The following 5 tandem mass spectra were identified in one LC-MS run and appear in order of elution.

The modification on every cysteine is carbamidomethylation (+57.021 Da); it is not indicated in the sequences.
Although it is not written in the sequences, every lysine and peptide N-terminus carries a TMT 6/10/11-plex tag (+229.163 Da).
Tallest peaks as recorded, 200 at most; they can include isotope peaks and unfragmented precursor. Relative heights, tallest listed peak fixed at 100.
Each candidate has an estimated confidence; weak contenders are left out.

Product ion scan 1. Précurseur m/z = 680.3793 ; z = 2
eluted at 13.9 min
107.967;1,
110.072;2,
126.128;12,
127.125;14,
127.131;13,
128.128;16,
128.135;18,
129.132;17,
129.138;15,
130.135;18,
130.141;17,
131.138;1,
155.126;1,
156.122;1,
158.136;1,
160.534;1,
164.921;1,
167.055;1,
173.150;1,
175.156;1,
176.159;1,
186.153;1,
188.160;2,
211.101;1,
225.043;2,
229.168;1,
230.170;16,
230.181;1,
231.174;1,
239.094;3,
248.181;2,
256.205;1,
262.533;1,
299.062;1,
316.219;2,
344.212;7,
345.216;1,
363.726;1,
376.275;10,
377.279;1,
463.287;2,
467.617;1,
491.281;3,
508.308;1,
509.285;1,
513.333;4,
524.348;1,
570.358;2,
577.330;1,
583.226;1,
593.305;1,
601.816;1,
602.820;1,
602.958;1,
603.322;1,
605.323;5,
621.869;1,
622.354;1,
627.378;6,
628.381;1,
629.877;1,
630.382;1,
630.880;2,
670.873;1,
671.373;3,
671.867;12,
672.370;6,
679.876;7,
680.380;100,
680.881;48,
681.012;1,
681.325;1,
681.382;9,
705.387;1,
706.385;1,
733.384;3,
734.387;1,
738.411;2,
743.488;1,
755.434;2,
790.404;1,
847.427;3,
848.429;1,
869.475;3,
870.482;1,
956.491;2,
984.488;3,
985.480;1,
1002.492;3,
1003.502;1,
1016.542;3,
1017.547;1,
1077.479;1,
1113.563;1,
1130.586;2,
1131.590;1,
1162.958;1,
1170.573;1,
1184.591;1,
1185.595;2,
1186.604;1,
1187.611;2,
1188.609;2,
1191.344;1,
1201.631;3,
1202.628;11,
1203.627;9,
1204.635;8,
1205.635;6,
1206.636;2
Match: NFNQGGHK - almost certain, 99%
Formula: C54[13C]8H96N16[15N]2O16
Calculated monoisotopic mass: 1358.7461 Da
Explained intensity: 81%
Annotation: y1 = 376.275; y2 = 513.333; y3 = 570.358; y4 = 627.378; y5 = 755.434; y6 = 869.475; y7 = 1016.542; b1 = 344.212; b2 = 491.281; b3 = 605.323; b4 = 733.384; b5 = 790.404; b6 = 847.427; b7 = 984.488; y5-NH3 = 738.411; a1 = 316.219; a2 = 463.287; a3 = 577.330; a4 = 705.387; a7 = 956.491; parent-H2O^2+ = 671.373; parent-NH3^2+ = 671.867; parent^2+ = 680.380; immonium H = 110.072; whole tag = 230.170; reporter = 126.128; reporter = 127.125; reporter = 127.131; reporter = 128.128; reporter = 128.135; reporter = 129.132; reporter = 129.138; reporter = 130.135; reporter = 130.141; reporter = 131.138; whole tag iso1 = 231.174; b1 iso1 = 345.216; y1 iso1 = 377.279; y4 iso1 = 628.381; parent-NH3^2+ iso1 = 672.370; parent^2+ iso1 = 680.881; parent^2+ iso2 = 681.382; b4 iso1 = 734.387; b6 iso1 = 848.429; y6 iso1 = 870.482; y7 iso1 = 1017.547

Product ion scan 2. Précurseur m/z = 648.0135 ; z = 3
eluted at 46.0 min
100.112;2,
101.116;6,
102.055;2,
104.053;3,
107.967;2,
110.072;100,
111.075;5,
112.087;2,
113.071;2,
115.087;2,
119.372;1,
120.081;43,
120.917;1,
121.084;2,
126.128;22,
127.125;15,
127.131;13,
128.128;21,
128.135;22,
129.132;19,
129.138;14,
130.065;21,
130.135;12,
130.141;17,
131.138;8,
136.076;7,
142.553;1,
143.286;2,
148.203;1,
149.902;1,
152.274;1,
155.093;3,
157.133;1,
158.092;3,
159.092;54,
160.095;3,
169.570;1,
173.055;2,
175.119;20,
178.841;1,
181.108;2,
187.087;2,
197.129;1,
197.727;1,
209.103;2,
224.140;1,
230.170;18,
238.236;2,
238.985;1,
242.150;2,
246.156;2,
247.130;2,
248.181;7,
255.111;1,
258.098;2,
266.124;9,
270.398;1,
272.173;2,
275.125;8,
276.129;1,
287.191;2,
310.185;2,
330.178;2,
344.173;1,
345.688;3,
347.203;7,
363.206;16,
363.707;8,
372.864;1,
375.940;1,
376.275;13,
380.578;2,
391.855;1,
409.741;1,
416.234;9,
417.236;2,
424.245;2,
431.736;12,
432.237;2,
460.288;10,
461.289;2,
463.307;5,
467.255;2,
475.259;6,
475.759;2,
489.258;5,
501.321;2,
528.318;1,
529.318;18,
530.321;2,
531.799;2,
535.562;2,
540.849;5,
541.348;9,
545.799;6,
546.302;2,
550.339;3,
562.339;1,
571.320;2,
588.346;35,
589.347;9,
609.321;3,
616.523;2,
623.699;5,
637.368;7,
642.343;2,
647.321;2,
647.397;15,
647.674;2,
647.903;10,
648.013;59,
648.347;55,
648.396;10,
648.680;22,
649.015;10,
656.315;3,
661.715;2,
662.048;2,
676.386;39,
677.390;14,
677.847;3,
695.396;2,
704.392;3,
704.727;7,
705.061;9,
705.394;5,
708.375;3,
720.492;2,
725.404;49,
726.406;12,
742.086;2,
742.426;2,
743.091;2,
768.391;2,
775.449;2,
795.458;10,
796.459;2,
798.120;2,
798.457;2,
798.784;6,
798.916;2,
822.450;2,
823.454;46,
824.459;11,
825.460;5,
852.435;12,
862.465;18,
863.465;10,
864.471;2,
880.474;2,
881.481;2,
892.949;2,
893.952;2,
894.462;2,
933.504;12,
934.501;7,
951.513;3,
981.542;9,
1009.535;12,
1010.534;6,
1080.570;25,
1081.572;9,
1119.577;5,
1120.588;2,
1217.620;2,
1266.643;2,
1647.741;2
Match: GELFFWAHHQLTAR - almost certain, 99%
Formula: C89[13C]4H133N24[15N]O21
Calculated monoisotopic mass: 1941.0212 Da
Explained intensity: 79%
Annotation: y1 = 175.119; y2 = 246.156; y3 = 347.203; y4 = 460.288; y5 = 588.346; y6 = 725.404; y6^2+ = 363.206; y7 = 862.465; y7^2+ = 431.736; y8 = 933.504; y8^2+ = 467.255; y9 = 1119.577; y10 = 1266.643; b1 = 287.191; b2 = 416.234; b3 = 529.318; b4 = 676.386; b5 = 823.454; b6 = 1009.535; b7 = 1080.570; b8 = 1217.620; b8^2+ = 609.321; b9^2+ = 677.847; y1-NH3 = 158.092; y3-NH3 = 330.178; y5-NH3 = 571.320; y6-NH3 = 708.375; a3 = 501.321; a4 = 648.396; a5 = 795.458; a6 = 981.542; parent-NH3^3+ = 642.343; parent^3+ = 648.013; internal AH-CO = 181.108; internal AH = 209.103; internal QL = 242.150; internal HH-CO = 247.130; internal HQ = 266.124; internal HH = 275.125; immonium E = 102.055; immonium H = 110.072; immonium R-NH3 = 112.087; immonium F = 120.081; immonium W = 159.092; whole tag = 230.170; reporter = 126.128; reporter = 127.125; reporter = 127.131; reporter = 128.128; reporter = 128.135; reporter = 129.132; reporter = 129.138; reporter = 130.135; reporter = 130.141; reporter = 131.138; immonium H iso1 = 111.075; immonium F iso1 = 121.084; immonium W iso1 = 160.095; internal HH iso1 = 276.129; y6^2+ iso1 = 363.707; b2 iso1 = 417.236; y7^2+ iso1 = 432.237; y4 iso1 = 461.289; b3 iso1 = 530.321; y5 iso1 = 589.347; parent^3+ iso1 = 648.347; parent^3+ iso2 = 648.680; parent^3+ iso3 = 649.015; b4 iso1 = 677.390; y6 iso1 = 726.406; a5 iso1 = 796.459; b5 iso1 = 824.459; b5 iso2 = 825.460; y7 iso1 = 863.465; y7 iso2 = 864.471; y8 iso1 = 934.501; b6 iso1 = 1010.534; b7 iso1 = 1081.572; y9 iso1 = 1120.588

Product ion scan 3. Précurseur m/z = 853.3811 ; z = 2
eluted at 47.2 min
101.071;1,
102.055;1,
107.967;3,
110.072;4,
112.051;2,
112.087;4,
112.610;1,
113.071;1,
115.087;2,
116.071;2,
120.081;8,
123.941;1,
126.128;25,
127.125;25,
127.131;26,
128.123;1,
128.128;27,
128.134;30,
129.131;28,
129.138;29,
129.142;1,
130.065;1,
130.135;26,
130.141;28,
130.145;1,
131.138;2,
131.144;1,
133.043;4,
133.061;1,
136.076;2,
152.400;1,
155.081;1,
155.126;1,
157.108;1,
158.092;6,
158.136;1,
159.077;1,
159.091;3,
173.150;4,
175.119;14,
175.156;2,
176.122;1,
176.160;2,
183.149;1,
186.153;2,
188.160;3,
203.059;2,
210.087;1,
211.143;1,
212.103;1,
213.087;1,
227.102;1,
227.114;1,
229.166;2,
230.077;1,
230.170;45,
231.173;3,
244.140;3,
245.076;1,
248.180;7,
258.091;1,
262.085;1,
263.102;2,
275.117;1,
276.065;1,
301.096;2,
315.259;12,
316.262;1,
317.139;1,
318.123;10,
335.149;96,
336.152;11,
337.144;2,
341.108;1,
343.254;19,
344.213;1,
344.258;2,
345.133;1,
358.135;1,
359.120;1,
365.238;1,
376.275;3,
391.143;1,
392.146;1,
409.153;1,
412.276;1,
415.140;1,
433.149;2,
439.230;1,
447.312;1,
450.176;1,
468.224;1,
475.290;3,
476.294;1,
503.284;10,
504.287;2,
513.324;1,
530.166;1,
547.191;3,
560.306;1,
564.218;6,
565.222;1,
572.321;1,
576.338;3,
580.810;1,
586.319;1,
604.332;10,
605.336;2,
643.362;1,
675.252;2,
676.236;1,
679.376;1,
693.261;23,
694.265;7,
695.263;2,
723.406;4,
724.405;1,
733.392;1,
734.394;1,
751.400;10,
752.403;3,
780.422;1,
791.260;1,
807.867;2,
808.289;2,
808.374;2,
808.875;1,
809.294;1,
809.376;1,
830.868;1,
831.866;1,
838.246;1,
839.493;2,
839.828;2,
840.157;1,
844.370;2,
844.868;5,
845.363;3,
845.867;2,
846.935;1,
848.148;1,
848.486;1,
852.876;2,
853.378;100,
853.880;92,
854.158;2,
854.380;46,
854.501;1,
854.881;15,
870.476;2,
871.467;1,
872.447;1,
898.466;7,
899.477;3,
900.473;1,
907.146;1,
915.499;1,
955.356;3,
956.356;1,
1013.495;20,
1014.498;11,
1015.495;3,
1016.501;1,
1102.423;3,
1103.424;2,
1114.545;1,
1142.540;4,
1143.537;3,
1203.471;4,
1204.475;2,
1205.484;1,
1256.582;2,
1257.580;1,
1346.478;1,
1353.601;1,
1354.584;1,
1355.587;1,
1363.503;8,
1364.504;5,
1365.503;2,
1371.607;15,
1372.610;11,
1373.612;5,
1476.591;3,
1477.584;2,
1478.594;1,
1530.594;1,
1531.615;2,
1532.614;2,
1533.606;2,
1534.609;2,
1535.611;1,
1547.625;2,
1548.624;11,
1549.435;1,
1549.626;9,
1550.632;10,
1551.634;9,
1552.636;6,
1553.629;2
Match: LCTFFDENDCR - almost certain, 99%
Formula: C69[13C]4H109N18[15N]O24S2
Calculated monoisotopic mass: 1704.7439 Da
Explained intensity: 85%
Annotation: y1 = 175.119; y2 = 335.149; y3 = 450.176; y4 = 564.218; y5 = 693.261; y6 = 808.289; y7 = 955.356; y8 = 1102.423; y9 = 1203.471; y10 = 1363.503; b1 = 343.254; b2 = 503.284; b3 = 604.332; b4 = 751.400; b5 = 898.466; b6 = 1013.495; b7 = 1142.540; b8 = 1256.582; b9 = 1371.607; y1-H2O = 157.108; y1-NH3 = 158.092; y2-H2O = 317.139; y2-NH3 = 318.123; y3-NH3 = 433.149; y4-NH3 = 547.191; y5-H2O = 675.252; y5-NH3 = 676.236; y6-NH3 = 791.260; y10-NH3 = 1346.478; b3-H2O = 586.319; b4-H2O = 733.392; b9-H2O = 1353.601; b9-NH3 = 1354.584; a1 = 315.259; a2 = 475.290; a3 = 576.338; a4 = 723.406; a5 = 870.476; a7 = 1114.545; parent-H2O^2+ = 844.370; parent-NH3^2+ = 844.868; parent^2+ = 853.378; internal ND = 230.077; internal DE = 245.076; internal CT = 262.085; internal FD = 263.102; internal DC = 276.065; internal DEN-H2O = 341.108; internal DEN = 359.120; internal CTF-H2O = 391.143; internal FDE = 392.146; internal CTF = 409.153; immonium E = 102.055; immonium R-NH3 = 112.087; immonium F = 120.081; immonium C(cam) = 133.043; whole tag = 230.170; reporter = 126.128; reporter = 127.125; reporter = 127.131; reporter = 128.123; reporter = 128.128; reporter = 128.134; reporter = 129.131; reporter = 129.138; reporter = 129.142; reporter = 130.135; reporter = 130.141; reporter = 130.145; reporter = 131.138; reporter = 131.144; y1 iso1 = 176.122; whole tag iso1 = 231.173; a1 iso1 = 316.262; y2 iso1 = 336.152; b1 iso1 = 344.258; a2 iso1 = 476.294; b2 iso1 = 504.287; y4 iso1 = 565.222; b3 iso1 = 605.336; y5 iso1 = 694.265; y5 iso2 = 695.263; a4 iso1 = 724.405; b4-H2O iso1 = 734.394; b4 iso1 = 752.403; y6 iso1 = 809.294; parent-NH3^2+ iso1 = 845.363; parent-NH3^2+ iso2 = 845.867; parent^2+ iso1 = 853.880; parent^2+ iso2 = 854.380; parent^2+ iso3 = 854.881; b5 iso1 = 899.477; b5 iso2 = 900.473; y7 iso1 = 956.356; b6 iso1 = 1014.498; b6 iso2 = 1015.495; b6 iso3 = 1016.501; y8 iso1 = 1103.424; b7 iso1 = 1143.537; y9 iso1 = 1204.475; y9 iso2 = 1205.484; b8 iso1 = 1257.580; b9-NH3 iso1 = 1355.587; y10 iso1 = 1364.504; y10 iso2 = 1365.503; b9 iso1 = 1372.610; b9 iso2 = 1373.612

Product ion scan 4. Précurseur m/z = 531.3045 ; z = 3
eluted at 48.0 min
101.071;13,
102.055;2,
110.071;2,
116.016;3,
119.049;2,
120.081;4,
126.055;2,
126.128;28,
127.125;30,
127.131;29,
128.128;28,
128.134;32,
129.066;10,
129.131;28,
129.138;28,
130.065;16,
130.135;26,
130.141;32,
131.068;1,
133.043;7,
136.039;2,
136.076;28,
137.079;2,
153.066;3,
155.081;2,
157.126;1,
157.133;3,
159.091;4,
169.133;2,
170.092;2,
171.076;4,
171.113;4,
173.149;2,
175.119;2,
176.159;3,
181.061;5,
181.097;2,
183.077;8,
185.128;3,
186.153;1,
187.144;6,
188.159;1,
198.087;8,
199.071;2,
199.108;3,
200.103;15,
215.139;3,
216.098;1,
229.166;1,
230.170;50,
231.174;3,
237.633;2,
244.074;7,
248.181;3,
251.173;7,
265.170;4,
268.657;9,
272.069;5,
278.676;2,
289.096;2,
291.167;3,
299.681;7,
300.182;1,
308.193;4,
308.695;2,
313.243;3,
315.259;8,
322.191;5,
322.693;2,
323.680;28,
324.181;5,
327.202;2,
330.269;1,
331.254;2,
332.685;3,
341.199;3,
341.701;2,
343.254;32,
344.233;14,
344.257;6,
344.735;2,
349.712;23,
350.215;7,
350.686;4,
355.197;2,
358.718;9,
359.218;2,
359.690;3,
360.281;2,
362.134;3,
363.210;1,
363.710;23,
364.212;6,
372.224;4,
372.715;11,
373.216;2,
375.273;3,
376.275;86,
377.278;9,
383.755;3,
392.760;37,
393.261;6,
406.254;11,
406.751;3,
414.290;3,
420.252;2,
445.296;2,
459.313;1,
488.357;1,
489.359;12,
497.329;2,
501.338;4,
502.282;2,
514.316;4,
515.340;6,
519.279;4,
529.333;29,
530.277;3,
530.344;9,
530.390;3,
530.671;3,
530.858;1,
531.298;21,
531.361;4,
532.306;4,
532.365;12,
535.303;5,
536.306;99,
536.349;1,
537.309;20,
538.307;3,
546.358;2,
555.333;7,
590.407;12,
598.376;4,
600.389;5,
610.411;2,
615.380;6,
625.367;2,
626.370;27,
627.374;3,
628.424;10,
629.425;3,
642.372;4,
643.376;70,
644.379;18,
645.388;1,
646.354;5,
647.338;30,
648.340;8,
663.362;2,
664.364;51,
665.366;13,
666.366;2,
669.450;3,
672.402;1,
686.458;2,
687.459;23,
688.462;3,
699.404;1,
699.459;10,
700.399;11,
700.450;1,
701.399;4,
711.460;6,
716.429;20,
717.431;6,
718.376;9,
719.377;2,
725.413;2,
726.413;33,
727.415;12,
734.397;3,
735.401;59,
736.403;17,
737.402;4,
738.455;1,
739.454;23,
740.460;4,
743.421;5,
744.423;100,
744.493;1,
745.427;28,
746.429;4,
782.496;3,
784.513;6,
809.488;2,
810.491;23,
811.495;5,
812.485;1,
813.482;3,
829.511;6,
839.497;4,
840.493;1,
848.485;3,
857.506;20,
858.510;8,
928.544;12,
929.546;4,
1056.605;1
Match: LWNTLAQCK - almost certain, 99%
Formula: C66[13C]8H120N16[15N]2O18S
Calculated monoisotopic mass: 1590.8958 Da
Explained intensity: 63%
Annotation: y1 = 376.275; y2 = 536.306; y2^2+ = 268.657; y3 = 664.364; y3^2+ = 332.685; y4 = 735.401; y5 = 848.485; y7^3+ = 355.197; b1 = 343.254; b2 = 529.333; b3 = 643.376; b4 = 744.423; b5 = 857.506; b6 = 928.544; b7 = 1056.605; y2-NH3 = 519.279; y3-H2O = 646.354; y3-NH3 = 647.338; y4-NH3 = 718.376; y4-NH3^2+ = 359.690; b3-H2O = 625.367; b4-H2O = 726.413; b5-H2O = 839.497; a1 = 315.259; a2 = 501.338; a3 = 615.380; a4 = 716.429; a5 = 829.511; internal LA-CO = 157.133; internal LA = 185.128; internal TL-CO = 187.144; internal NT-H2O = 198.087; internal AQ = 200.103; internal TL = 215.139; internal NT = 216.098; internal QC = 289.096; immonium Q = 101.071; immonium C(cam) = 133.043; immonium W = 159.091; whole tag = 230.170; reporter = 126.128; reporter = 127.125; reporter = 127.131; reporter = 128.128; reporter = 128.134; reporter = 129.131; reporter = 129.138; reporter = 130.135; reporter = 130.141; whole tag iso1 = 231.174; b1 iso1 = 344.257; y1 iso1 = 377.278; y2 iso1 = 537.309; y2 iso2 = 538.307; b3 iso1 = 644.379; b3 iso2 = 645.388; y3-NH3 iso1 = 648.340; y3 iso1 = 665.366; y3 iso2 = 666.366; a4 iso1 = 717.431; y4-NH3 iso1 = 719.377; b4-H2O iso1 = 727.415; y4 iso1 = 736.403; y4 iso2 = 737.402; b4 iso1 = 745.427; b4 iso2 = 746.429; b5-H2O iso1 = 840.493; b5 iso1 = 858.510; b6 iso1 = 929.546

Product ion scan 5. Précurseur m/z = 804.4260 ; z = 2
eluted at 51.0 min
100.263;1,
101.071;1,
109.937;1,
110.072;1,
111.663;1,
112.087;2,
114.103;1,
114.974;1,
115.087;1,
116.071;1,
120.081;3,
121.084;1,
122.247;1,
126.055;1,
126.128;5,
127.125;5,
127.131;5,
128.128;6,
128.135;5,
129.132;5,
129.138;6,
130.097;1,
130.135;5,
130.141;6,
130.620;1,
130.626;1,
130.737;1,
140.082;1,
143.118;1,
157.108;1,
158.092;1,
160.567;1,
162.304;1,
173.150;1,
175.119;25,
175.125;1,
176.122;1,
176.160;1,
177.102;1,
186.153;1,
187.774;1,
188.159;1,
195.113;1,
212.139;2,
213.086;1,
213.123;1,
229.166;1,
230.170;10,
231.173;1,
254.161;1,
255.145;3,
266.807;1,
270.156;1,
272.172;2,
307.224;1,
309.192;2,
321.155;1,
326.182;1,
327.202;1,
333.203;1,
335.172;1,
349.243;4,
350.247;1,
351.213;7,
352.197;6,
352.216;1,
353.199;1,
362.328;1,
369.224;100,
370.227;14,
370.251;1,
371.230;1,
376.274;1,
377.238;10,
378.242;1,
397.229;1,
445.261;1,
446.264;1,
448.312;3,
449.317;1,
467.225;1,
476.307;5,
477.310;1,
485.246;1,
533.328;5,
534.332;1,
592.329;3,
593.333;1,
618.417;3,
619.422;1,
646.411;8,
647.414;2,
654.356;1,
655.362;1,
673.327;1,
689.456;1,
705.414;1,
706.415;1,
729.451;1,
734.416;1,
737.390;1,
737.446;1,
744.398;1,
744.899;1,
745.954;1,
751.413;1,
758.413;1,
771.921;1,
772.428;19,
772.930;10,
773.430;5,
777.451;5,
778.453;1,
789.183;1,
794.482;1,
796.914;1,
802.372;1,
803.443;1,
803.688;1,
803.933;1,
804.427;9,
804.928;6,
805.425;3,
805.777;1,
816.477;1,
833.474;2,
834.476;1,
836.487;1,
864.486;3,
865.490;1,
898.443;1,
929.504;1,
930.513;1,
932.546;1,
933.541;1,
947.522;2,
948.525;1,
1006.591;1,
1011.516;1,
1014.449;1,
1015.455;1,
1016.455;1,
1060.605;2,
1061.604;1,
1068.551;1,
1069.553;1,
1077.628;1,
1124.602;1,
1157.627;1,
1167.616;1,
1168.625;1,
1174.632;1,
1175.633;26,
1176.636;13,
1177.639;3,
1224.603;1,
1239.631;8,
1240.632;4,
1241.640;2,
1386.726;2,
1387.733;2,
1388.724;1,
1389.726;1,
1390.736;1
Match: FVGLMSM[Oxidation]IDPPR - almost certain, 99%
Formula: C69[13C]4H119N16[15N]O19S2
Calculated monoisotopic mass: 1606.8414 Da
Explained intensity: 88%
Annotation: y1 = 175.119; y2 = 272.172; y3 = 369.224; b1 = 377.238; b2 = 476.307; b3 = 533.328; b4 = 646.411; b5 = 777.451; b6 = 864.486; b7 = 1011.516; b8 = 1124.602; b9 = 1239.631; y1-H2O = 157.108; y1-NH3 = 158.092; y2-H2O = 254.161; y2-NH3 = 255.145; y3-H2O = 351.213; y3-NH3 = 352.197; y4-NH3 = 467.225; y8-CH4SO = 898.443; y10-CH4SO = 1068.551; y11-CH4SO = 1167.616; b7-CH4SO = 947.522; b8-CH4SO = 1060.605; b9-CH4SO = 1175.633; a1 = 349.243; a2 = 448.312; a4 = 618.417; a6 = 836.487; parent-CH4SO^2+ = 772.428; parent^2+ = 804.427; internal PP = 195.113; internal DP = 213.086; immonium R-NH3 = 112.087; immonium F = 120.081; whole tag = 230.170; reporter = 126.128; reporter = 127.125; reporter = 127.131; reporter = 128.128; reporter = 128.135; reporter = 129.132; reporter = 129.138; reporter = 130.135; reporter = 130.141; immonium F iso1 = 121.084; y1 iso1 = 176.122; whole tag iso1 = 231.173; a1 iso1 = 350.247; y3-H2O iso1 = 352.216; y3-NH3 iso1 = 353.199; y3 iso1 = 370.227; y3 iso2 = 371.230; b1 iso1 = 378.242; a2 iso1 = 449.317; b2 iso1 = 477.310; b3 iso1 = 534.332; a4 iso1 = 619.422; b4 iso1 = 647.414; parent-CH4SO^2+ iso1 = 772.930; parent-CH4SO^2+ iso2 = 773.430; b5 iso1 = 778.453; parent^2+ iso1 = 804.928; parent^2+ iso2 = 805.425; b6 iso1 = 865.490; b7-CH4SO iso1 = 948.525; b8-CH4SO iso1 = 1061.604; y10-CH4SO iso1 = 1069.553; y11-CH4SO iso1 = 1168.625; b9-CH4SO iso1 = 1176.636; b9-CH4SO iso2 = 1177.639; b9 iso1 = 1240.632; b9 iso2 = 1241.640

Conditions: Source organism: Eriocheir sinensis. Proteolysis was carried out with trypsin. The instrument in this experiment was Q Exactive HF; ions were fragmented by HCD.